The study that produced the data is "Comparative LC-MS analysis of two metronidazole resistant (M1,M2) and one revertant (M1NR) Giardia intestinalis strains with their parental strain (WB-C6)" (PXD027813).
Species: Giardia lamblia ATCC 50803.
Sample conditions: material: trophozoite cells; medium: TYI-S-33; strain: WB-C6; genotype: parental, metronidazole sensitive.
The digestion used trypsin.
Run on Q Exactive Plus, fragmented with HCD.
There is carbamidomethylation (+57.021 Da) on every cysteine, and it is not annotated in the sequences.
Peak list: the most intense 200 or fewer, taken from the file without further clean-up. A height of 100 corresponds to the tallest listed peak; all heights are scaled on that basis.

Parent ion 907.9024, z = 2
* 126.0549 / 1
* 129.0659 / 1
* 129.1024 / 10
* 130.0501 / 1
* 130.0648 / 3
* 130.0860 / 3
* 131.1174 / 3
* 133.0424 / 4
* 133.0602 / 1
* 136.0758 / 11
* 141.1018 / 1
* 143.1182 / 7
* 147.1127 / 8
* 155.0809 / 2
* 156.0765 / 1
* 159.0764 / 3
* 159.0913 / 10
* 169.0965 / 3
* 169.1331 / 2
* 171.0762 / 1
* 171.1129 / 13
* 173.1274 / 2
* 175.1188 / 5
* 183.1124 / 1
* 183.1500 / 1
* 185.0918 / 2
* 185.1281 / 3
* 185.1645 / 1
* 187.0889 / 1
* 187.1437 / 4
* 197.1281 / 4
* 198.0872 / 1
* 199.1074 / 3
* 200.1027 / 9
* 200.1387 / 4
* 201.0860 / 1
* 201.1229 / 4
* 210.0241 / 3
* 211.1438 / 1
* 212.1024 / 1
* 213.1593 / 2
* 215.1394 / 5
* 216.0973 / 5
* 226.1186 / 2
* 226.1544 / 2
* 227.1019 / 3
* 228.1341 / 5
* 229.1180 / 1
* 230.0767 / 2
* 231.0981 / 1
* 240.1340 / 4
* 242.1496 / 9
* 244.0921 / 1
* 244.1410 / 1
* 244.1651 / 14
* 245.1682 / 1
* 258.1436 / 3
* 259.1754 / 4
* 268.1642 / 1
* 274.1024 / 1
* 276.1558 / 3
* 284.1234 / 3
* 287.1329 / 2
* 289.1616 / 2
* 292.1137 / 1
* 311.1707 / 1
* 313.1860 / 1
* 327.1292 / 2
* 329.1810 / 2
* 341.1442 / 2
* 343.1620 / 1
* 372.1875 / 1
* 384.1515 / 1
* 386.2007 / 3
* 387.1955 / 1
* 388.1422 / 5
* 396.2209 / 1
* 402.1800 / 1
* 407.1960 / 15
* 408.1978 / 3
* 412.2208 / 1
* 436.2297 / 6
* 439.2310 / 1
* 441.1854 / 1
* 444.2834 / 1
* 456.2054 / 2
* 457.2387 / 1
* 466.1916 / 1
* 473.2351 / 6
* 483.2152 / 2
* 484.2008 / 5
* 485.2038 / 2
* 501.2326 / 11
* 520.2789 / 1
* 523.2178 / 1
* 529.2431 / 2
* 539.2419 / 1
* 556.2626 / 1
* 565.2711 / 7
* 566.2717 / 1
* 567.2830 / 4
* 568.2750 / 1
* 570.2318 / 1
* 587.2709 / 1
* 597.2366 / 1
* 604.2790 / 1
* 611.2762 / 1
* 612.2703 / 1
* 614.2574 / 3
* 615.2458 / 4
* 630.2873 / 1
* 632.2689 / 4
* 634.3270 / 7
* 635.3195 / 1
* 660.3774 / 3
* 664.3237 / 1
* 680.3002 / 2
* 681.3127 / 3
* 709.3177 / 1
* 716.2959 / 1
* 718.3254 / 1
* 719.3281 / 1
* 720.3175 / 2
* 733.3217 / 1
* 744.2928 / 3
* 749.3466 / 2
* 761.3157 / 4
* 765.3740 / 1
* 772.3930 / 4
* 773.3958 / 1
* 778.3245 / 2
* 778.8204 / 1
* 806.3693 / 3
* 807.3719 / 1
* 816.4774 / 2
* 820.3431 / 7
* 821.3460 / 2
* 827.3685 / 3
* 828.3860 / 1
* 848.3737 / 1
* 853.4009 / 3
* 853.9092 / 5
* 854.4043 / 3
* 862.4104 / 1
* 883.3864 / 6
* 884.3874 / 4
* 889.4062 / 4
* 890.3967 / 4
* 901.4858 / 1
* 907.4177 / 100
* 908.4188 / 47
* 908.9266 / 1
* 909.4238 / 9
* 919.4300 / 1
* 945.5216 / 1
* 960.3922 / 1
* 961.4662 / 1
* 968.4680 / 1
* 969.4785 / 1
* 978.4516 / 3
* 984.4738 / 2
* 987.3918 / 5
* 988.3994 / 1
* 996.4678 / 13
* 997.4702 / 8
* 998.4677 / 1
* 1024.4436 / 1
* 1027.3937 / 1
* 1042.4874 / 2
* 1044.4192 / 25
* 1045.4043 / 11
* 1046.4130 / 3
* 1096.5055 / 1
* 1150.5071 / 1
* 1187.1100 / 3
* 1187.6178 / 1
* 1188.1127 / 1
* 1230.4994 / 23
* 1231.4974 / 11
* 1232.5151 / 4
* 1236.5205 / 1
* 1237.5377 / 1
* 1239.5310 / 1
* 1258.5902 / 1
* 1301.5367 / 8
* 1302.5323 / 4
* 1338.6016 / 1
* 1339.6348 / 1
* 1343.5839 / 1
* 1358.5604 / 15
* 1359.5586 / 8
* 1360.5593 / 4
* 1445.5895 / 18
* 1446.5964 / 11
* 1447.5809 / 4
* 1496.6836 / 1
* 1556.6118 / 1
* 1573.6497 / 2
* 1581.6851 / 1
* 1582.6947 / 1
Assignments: C(cam) immonium (133.0424) | a2 (143.1182) | W immonium (159.0913) | b2 (171.1129) | y1 (175.1188) | int. SGA-H2O (198.0872) | int. SGA (216.0973) | b3 (242.1496) | int. AQS (287.1329) | y2 (289.1616) | int. LAQ (313.1860) | int. SGAW (402.1800) | y3 (436.2297) | b5-H2O (439.2310) | b5 (457.2387) | y4 (565.2711) | y4 iso1 (566.2717) | b7-H2O (567.2830) | b7-NH3 (568.2750) | y5 (680.3002) | y13-H2O++ (778.3245) | y13-H2O++ iso1 (778.8204) | y6 (827.3685) | y7 (987.3918) | y7 iso1 (988.3994) | y8-NH3 (1027.3937) | y8 (1044.4192) | y9 (1230.4994) | y9 iso1 (1231.4974) | y10 (1301.5367) | y10 iso1 (1302.5323) | y11 (1358.5604) | y11 iso1 (1359.5586) | y11 iso2 (1360.5593) | y12 (1445.5895) | y12 iso1 (1446.5964) | y13-NH3 (1556.6118) | y13 (1573.6497)
Best match: GLAQSGAWGCFDEFNR
ID confidence: 99%
PTMs: only the fixed ones | Molecular formula: C79H111N23O25S | Calculated mass: 1813.7842 Da | Intensity explained: 28% | From protein: Dynein heavy chain (GL50803_00103059, A8BVW7) | Protein positions: 2241-2256 | Precursor neutral mass: 1813.790 Da | Residues the ladder does not order: G1-L2